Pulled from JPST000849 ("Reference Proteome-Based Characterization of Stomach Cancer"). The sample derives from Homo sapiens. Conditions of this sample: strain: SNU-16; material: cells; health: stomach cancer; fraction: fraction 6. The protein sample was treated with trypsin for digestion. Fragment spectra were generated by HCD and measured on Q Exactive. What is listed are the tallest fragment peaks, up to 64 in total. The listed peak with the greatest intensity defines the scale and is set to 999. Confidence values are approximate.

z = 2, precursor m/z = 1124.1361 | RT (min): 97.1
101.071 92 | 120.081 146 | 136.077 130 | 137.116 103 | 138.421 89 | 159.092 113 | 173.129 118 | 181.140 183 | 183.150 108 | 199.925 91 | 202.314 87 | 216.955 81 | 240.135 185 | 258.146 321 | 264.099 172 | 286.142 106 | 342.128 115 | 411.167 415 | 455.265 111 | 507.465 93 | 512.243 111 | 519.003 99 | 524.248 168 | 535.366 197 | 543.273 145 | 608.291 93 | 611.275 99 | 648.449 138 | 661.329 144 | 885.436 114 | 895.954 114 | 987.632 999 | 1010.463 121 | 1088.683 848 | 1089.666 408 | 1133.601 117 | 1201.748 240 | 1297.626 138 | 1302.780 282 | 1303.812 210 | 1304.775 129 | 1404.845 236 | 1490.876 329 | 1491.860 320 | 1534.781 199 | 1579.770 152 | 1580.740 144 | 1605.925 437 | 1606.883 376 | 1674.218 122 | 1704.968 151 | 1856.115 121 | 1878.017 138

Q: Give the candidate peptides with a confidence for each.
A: LGSLGDVDSTTLTPELLLQIR[+6.0201], probability 99%

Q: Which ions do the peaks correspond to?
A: imm(Q) 101.071, y_1 181.140, b_3-H2O 240.135, b_3 258.146, int(LGD) 286.142, y_4 535.366, b_6 543.273, y_5 648.449, y_8 987.632, y_9 1088.683, y_10 1201.748, y_13 1490.876, y_14 1605.925, y_15 1704.968

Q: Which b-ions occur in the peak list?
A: b3 and b6.

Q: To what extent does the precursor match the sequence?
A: The computed m/z is 1124.1305; the error is therefore +5.0 ppm.

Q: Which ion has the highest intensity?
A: For m/z 987.632, the assignment is y_8: the last 8 residues (PELLLQIR), charge 1+.

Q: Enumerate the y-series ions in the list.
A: y1, y4, y5, y8, y9, y10, y13, y14 and y15.